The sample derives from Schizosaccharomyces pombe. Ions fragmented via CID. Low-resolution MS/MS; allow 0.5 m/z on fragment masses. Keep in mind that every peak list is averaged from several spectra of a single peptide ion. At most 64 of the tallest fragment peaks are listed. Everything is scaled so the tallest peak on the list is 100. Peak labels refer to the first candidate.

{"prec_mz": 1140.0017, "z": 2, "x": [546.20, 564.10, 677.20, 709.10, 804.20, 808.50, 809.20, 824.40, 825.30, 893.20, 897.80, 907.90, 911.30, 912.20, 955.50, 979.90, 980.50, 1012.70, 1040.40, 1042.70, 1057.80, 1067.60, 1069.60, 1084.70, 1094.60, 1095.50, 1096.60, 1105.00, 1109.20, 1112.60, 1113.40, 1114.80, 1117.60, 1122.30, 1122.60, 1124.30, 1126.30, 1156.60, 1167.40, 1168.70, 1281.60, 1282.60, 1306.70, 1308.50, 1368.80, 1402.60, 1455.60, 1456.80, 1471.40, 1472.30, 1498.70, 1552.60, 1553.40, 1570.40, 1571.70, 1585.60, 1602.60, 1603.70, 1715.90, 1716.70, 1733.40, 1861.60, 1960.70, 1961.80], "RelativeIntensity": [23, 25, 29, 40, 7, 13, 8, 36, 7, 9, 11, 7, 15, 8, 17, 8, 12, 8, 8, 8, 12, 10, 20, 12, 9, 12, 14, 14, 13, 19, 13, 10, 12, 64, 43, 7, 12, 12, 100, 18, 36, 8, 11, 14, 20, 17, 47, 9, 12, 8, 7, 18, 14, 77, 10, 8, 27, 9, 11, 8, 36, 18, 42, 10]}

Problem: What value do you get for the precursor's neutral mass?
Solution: 2277.989 Da, from (m/z − 1.00728) × 2.

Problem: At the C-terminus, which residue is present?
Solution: Lysine (K)

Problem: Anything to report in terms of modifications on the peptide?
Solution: Modified: yes (cyclised carbamidomethylation on C1).

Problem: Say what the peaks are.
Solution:
546.20,y5
564.10,b5
677.20,b6
709.10,y6
808.50,y7
824.40,b7
825.30,b7 isotope
893.20,b8-H2O
911.30,b8
912.20,b8 isotope
955.50,y8
980.50,b9-H2O
1112.60,b10
1113.40,b10 isotope
1167.40,y10
1281.60,y11
1282.60,y11 isotope
1368.80,y12
1455.60,y13
1471.40,b13
1472.30,b13 isotope
1552.60,b14-H2O
1553.40,b14-H2O isotope
1570.40,b14
1585.60,y14-NH3
1602.60,y14
1603.70,y14 isotope
1715.90,y15
1733.40,b15
1861.60,b16
1960.70,b17
1961.80,b17 isotope

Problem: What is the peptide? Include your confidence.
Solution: C(pyrocam)FESGLFSSNPDFVYQVDGK
P(correct): 0.99

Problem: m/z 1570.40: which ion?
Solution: m/z 1570.40 is b14: the first 14 residues (CFESGLFSSNPDFV), charge 1+.

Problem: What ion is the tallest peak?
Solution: mz=1167.40; ion=y10; description=the last 10 residues (PDFVYQVDGK), charge 1+

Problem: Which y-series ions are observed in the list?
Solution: y5, y6, y7, y8, y10, y11, y12, y13, y14 and y15.